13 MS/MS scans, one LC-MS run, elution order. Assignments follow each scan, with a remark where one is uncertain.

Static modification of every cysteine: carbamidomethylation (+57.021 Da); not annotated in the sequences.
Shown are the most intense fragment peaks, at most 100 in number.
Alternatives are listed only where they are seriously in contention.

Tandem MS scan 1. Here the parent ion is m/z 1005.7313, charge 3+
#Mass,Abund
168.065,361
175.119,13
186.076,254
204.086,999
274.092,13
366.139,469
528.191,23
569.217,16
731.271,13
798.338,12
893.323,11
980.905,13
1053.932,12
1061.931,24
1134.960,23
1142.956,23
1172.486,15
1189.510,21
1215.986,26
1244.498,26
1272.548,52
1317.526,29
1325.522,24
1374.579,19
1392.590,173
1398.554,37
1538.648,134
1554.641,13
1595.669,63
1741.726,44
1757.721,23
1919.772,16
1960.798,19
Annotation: none made
Peptide call: not identified

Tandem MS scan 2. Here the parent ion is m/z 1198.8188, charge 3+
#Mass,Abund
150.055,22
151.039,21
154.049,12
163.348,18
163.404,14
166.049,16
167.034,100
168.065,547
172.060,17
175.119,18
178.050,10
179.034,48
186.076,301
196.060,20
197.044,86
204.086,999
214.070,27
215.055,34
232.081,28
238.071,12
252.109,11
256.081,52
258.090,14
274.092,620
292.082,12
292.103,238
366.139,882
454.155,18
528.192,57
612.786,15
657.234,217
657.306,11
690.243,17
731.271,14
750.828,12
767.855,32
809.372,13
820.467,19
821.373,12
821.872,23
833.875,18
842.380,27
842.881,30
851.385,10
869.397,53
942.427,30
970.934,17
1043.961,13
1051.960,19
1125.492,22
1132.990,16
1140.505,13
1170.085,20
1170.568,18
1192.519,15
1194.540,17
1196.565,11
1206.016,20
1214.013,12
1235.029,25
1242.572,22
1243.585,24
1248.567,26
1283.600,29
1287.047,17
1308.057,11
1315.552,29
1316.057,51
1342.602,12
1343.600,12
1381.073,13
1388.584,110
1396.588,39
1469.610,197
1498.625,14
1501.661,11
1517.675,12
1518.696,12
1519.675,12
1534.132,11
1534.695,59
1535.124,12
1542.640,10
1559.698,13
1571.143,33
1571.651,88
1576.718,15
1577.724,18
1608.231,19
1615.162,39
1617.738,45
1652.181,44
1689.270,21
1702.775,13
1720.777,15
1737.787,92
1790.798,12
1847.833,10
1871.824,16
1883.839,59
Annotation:
175.119: y1
820.467: y7
1196.565: y10
1283.600: y11
252.109: b2
168.065: HexNAc-2H2O
186.076: HexNAc-H2O
204.086: HexNAc
274.092: NeuAc-H2O
292.103: NeuAc
366.139: HexHexNAc
528.192: Hex2HexNAc
657.234: HexHexNAcNeuAc
767.855: Y0^2
869.397: Y1^2
942.427: Y1+Fuc^2
970.934: Y2^2
1043.961: Y2+Fuc^2
1051.960: Y3^2
1132.990: Y4^2
1214.013: Y5^2
1534.695: Y0
1737.787: Y1
1883.839: Y1+Fuc
Peptide call: N[+2059.7349]HSCSEGQISIFR (confidence 90%)
Matched intensity: 69%; Residues the ladder does not order: N1-H2, C4-E6, G7-F12

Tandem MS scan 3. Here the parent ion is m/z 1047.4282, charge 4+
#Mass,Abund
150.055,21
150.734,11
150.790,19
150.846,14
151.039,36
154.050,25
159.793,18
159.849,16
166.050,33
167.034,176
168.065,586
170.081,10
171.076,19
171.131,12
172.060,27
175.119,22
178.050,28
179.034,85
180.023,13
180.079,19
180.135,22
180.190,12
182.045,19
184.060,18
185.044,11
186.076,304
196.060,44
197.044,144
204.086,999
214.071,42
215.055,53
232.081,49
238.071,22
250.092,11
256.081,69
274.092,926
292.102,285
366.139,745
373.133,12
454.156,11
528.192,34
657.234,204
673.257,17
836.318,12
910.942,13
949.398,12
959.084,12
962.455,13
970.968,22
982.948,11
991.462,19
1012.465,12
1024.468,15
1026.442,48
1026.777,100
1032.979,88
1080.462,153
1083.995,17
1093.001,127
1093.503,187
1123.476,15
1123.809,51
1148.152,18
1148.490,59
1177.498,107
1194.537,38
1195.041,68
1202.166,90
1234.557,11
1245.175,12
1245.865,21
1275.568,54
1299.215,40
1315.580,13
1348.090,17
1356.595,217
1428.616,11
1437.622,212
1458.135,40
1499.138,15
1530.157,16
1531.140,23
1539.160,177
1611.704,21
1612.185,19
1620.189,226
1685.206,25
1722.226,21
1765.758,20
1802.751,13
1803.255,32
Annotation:
175.119: y1
373.133: b3
673.257: b5
836.318: b6
949.398: b7
1177.498: b9
168.065: HexNAc-2H2O
186.076: HexNAc-H2O
204.086: HexNAc
274.092: NeuAc-H2O
292.102: NeuAc
366.139: HexHexNAc
528.192: Hex2HexNAc
657.234: HexHexNAcNeuAc
991.462: Y0^2
1093.001: Y1^2
1194.537: Y2^2
1275.568: Y3^2
1356.595: Y4^2
1437.622: Y5^2
1093.503: Y1^2 iso1
1195.041: Y2^2 iso1
Peptide call: EDQYHYLLDRN[+2204.7724]LSCR (confidence 90%)
Matched intensity: 66%; Residues the ladder does not order: E1-Q3, Y4-H5, L8-D9, R10-C14

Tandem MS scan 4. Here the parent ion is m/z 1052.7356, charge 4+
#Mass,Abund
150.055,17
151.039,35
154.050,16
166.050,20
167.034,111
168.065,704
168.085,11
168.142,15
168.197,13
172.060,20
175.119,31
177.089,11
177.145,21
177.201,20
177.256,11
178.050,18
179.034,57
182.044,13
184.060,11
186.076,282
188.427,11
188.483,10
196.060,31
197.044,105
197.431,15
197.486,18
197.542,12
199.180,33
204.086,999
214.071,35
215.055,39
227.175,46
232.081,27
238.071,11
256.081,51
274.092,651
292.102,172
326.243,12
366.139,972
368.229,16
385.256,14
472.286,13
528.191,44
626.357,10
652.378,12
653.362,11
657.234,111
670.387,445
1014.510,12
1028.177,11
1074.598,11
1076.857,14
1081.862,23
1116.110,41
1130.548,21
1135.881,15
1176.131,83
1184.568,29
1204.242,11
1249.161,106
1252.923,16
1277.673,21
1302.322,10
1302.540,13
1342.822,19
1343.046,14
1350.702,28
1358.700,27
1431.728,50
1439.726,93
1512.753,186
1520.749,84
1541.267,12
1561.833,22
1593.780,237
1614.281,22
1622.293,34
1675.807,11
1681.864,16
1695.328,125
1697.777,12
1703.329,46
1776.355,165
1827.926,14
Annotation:
175.119: y1
385.256: y3
472.286: y4
670.387: y6
227.175: b2
326.243: b3
368.229: y3-NH3
652.378: y6-H2O
653.362: y6-NH3
199.180: a2
168.065: HexNAc-2H2O
186.076: HexNAc-H2O
204.086: HexNAc
274.092: NeuAc-H2O
292.102: NeuAc
366.139: HexHexNAc
528.191: Hex2HexNAc
657.234: HexHexNAcNeuAc
1074.598: Y0^2
1176.131: Y1^2
1249.161: Y1+Fuc^2
1277.673: Y2^2
1350.702: Y2+Fuc^2
1358.700: Y3^2
1439.726: Y4^2
1520.749: Y5^2
Peptide call: IIVPLNNREN[+2059.7349]ISDPTSPLR (confidence 90%)
Matched intensity: 72%; Residues the ladder does not order: P4-D13, P14-T15, P17-L18

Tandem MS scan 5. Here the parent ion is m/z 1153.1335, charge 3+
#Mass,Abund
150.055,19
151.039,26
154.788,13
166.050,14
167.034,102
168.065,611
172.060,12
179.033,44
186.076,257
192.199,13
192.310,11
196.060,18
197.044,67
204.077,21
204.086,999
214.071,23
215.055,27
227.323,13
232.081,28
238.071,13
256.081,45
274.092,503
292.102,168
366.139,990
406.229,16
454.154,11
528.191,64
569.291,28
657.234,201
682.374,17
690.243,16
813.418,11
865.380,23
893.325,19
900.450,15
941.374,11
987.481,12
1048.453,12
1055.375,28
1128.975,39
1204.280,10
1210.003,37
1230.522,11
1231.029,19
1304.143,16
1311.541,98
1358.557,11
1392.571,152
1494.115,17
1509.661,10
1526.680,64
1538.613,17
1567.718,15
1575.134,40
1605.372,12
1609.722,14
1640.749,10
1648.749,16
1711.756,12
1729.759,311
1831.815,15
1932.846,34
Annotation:
406.229: y4
569.291: y5
682.374: y6
813.418: y7
900.450: y8
987.481: y9
941.374: b8-NH3
168.065: HexNAc-2H2O
186.076: HexNAc-H2O
204.086: HexNAc
366.139: HexHexNAc
528.191: Hex2HexNAc
865.380: Y1^2
1128.975: Y4^2
1210.003: Y5^2
1526.680: Y0
1729.759: Y1
1932.846: Y2
Peptide call: YDFNSSMLYSTAK carrying about 1931 Da of N-glycan of unsettled composition (confidence 90%)

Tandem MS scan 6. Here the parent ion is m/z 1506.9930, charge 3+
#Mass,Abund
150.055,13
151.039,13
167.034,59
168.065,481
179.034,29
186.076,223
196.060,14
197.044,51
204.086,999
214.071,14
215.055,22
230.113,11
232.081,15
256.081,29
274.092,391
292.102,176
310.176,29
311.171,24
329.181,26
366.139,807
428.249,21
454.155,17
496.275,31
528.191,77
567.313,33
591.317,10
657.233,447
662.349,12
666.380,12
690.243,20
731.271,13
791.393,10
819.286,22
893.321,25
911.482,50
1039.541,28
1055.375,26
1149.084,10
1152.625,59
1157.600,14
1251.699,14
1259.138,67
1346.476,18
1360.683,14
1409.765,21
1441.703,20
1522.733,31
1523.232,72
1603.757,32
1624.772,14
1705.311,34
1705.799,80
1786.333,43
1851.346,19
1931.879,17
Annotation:
310.176: y2
496.275: y4
567.313: y5
666.380: y6
911.482: y9
1039.541: y10
1152.625: y11
1251.699: y12
1409.765: y14
329.181: b3
428.249: b4
591.317: b5
662.349: b6
791.393: b7
311.171: b3-H2O
168.065: HexNAc-2H2O
186.076: HexNAc-H2O
204.086: HexNAc
274.092: NeuAc-H2O
292.102: NeuAc
366.139: HexHexNAc
528.191: Hex2HexNAc
657.233: HexHexNAcNeuAc
1157.600: Y0^2
1259.138: Y1^2
1360.683: Y2^2
1441.703: Y3^2
1522.733: Y4^2
1603.757: Y5^2
230.113: int(TQ)
1523.232: Y4^2 iso1
Peptide call: VTQVYAEN[+2204.7724]GTVLQGSTVASVYK (confidence 90%)
Matched intensity: 87%; Residues the ladder does not order: V1-Q3, G9-T10, G14-T16, S19-V20, Y21-K22

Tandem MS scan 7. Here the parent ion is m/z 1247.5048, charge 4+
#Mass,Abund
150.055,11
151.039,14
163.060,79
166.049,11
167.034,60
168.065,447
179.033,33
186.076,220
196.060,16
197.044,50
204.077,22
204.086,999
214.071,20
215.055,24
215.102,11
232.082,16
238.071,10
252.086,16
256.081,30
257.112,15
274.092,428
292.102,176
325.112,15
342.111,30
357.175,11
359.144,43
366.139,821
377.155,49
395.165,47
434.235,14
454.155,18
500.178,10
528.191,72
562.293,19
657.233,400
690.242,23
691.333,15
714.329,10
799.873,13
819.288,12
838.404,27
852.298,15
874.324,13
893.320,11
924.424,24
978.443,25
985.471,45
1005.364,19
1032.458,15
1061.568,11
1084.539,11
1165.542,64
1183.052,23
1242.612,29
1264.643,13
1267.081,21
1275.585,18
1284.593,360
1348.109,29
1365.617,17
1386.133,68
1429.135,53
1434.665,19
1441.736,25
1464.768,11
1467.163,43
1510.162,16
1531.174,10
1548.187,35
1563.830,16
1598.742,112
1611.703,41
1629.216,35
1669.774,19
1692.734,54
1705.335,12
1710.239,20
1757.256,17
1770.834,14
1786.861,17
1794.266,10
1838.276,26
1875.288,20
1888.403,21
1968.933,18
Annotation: none made
Peptide call: unassigned

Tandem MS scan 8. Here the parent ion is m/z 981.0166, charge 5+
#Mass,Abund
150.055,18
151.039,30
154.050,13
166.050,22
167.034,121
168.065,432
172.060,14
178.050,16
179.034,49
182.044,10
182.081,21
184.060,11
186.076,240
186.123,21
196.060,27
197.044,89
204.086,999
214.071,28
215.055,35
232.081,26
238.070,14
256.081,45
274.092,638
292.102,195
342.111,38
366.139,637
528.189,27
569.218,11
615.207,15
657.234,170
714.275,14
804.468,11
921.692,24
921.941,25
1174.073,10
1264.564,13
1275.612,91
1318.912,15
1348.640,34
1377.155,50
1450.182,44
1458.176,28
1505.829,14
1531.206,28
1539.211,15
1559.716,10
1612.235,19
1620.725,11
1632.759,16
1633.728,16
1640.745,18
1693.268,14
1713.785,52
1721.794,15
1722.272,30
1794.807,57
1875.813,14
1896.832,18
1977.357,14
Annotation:
182.081: y1
342.111: y2
615.207: y5
714.275: y6
804.468: b8
168.065: HexNAc-2H2O
186.076: HexNAc-H2O
204.086: HexNAc
274.092: NeuAc-H2O
292.102: NeuAc
366.139: HexHexNAc
528.189: Hex2HexNAc
657.234: HexHexNAcNeuAc
1174.073: Y0^2
1275.612: Y1^2
1348.640: Y1+Fuc^2
1377.155: Y2^2
1450.182: Y2+Fuc^2
1458.176: Y3^2
1539.211: Y4^2
186.123: int(GK)
Peptide call: LAGKPTHVN[+2553.9097]VSVVMAEVDGTCY (confidence 90%)
Matched intensity: 79%; Residues the ladder does not order: L1-V8, N9-E16, D18-T20

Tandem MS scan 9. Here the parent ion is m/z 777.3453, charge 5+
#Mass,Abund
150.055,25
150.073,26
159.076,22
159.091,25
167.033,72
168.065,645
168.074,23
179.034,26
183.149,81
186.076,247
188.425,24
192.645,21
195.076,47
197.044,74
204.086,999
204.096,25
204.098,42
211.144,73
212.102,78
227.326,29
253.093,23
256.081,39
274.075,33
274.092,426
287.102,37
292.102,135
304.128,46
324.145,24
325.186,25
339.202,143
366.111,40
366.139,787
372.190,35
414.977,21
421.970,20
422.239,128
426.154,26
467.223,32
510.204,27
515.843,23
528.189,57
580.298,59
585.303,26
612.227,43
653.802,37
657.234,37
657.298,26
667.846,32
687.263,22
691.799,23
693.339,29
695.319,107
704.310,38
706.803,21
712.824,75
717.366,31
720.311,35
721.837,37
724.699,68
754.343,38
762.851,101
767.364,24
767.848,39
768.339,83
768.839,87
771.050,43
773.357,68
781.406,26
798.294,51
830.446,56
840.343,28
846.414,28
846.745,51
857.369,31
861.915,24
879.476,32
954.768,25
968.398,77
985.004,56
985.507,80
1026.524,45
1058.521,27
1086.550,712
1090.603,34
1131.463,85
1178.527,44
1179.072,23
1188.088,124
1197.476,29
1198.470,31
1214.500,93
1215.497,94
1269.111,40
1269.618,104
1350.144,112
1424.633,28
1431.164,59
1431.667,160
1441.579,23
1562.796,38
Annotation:
467.223: b4
580.298: b5
717.366: b6
830.446: b7
1090.603: b9
781.406: b13^2
846.414: b14-NH3^2
168.065: HexNAc-2H2O
186.076: HexNAc-H2O
204.086: HexNAc
274.092: NeuAc-H2O
292.102: NeuAc
366.139: HexHexNAc
528.189: Hex2HexNAc
657.234: HexHexNAcNeuAc
724.699: Y1^3
985.004: Y0^2
1086.550: Y1^2
1188.088: Y2^2
1269.111: Y3^2
1350.144: Y4^2
1431.164: Y5^2
253.093: int(HD)
985.507: Y0^2 iso1
1269.618: Y3^2 iso1
1431.667: Y5^2 iso1
Peptide call: TIHDLHLFIENIDFNK, glycosylated (about 1914 Da of glycan, composition uncertain) (confidence 90%)

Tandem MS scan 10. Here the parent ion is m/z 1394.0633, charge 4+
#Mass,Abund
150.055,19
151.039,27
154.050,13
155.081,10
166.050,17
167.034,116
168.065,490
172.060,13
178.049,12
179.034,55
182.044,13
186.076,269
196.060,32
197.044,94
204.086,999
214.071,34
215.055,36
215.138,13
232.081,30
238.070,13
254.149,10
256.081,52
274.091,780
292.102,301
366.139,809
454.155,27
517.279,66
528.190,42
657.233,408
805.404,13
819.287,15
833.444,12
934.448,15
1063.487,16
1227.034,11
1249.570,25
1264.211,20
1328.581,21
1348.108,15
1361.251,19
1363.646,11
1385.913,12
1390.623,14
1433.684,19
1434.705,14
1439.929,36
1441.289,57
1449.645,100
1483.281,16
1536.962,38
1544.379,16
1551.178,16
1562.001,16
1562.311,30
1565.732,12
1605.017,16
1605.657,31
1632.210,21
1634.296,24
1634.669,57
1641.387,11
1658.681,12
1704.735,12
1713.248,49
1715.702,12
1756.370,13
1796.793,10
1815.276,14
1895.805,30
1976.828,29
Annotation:
517.279: y4
805.404: y6
934.448: y7
1063.487: y8
1249.570: y9
1433.684: y11
1796.793: y14
1227.034: y20^2
215.138: a2
168.065: HexNAc-2H2O
186.076: HexNAc-H2O
204.086: HexNAc
274.091: NeuAc-H2O
292.102: NeuAc
366.139: HexHexNAc
528.190: Hex2HexNAc
657.233: HexHexNAcNeuAc
1348.108: Y0^2
1449.645: Y1^2
1551.178: Y2^2
1632.210: Y3^2
1713.248: Y4^2
155.081: int(PG)
254.149: int(PGV)
Peptide call: ELPGVCNETMMALWEECKPCLK plus an N-glycan near 2878 Da; its composition is open (confidence 90%)

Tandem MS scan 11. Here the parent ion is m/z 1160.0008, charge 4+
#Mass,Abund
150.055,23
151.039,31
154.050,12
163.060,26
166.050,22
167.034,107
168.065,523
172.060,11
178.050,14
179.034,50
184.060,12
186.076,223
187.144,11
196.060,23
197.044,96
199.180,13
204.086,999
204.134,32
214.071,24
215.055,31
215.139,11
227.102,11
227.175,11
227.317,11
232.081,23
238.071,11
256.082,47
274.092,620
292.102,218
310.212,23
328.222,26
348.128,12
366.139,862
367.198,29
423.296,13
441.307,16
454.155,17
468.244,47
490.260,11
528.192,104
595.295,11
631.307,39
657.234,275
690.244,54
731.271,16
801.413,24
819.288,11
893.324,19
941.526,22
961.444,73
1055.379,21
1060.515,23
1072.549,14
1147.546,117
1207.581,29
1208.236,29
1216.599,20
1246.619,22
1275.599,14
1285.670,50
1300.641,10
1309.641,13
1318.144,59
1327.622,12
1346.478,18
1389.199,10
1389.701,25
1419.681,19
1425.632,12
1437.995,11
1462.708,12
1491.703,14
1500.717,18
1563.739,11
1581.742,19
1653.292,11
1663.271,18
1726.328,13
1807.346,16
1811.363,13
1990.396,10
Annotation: none made
Peptide call: no peptide assigned

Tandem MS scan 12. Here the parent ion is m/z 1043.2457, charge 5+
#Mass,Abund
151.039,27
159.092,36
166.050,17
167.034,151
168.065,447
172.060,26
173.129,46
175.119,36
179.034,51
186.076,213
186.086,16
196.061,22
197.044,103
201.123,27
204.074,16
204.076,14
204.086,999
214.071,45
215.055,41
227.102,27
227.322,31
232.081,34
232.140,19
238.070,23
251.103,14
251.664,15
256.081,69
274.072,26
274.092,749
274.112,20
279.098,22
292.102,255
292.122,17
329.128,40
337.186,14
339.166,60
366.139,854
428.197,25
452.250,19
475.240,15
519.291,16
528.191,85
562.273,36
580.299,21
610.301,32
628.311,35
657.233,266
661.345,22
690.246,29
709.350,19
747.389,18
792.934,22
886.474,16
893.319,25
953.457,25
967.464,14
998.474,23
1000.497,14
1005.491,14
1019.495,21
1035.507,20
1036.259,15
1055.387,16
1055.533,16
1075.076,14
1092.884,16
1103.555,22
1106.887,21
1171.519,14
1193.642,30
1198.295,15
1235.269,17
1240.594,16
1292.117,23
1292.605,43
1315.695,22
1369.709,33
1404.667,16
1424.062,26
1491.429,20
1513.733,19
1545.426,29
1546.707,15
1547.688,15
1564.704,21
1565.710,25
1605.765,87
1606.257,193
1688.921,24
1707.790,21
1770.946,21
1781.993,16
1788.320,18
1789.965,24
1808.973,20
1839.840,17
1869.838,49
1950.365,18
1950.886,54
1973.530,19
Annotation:
175.119: y1
232.140: y2
475.240: y4
562.273: y5
661.345: y6
1035.507: y9
1005.491: y17^2
201.123: b2
628.311: b6
998.474: b9
610.301: b6-H2O
1240.594: b11-H2O
173.129: a2
168.065: HexNAc-2H2O
186.076: HexNAc-H2O
204.086: HexNAc
274.092: NeuAc-H2O
292.102: NeuAc
366.139: HexHexNAc
528.191: Hex2HexNAc
657.233: HexHexNAcNeuAc
1605.765: Y1^2
1788.320: Y3^2
1950.365: Y5^2
329.128: int(PAC)
428.197: int(PACV)
159.092: immonium W
1606.257: Y1^2 iso1
Peptide call: SIPACVPWSPYLFQPN[+2204.7724]DTCIVSGWGR (confidence 90%)
Matched intensity: 71%; Residues the ladder does not order: S1-I2, P3-V6, P7-S9, P10-D17, T18-I20, G23-W24

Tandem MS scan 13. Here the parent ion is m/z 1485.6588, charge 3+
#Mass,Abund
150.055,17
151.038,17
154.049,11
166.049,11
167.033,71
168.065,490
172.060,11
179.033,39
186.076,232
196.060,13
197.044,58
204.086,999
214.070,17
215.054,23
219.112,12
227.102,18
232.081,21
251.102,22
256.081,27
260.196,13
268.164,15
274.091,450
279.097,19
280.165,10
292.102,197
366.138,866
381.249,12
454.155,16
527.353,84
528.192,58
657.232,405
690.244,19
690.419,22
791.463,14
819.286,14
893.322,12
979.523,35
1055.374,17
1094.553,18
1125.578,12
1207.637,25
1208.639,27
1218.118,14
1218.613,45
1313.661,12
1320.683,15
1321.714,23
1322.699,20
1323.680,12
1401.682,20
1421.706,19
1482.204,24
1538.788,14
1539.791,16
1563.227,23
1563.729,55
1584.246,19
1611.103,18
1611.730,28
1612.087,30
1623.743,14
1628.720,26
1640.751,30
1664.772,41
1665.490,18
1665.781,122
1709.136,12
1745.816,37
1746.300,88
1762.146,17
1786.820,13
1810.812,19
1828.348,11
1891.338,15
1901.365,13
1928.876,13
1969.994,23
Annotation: none made
Peptide call: unidentified

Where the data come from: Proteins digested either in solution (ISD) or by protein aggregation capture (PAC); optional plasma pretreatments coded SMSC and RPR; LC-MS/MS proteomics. Recorded for this sample: material: plasma. Protease for the digest: trypsin. Fragmentation = HCD.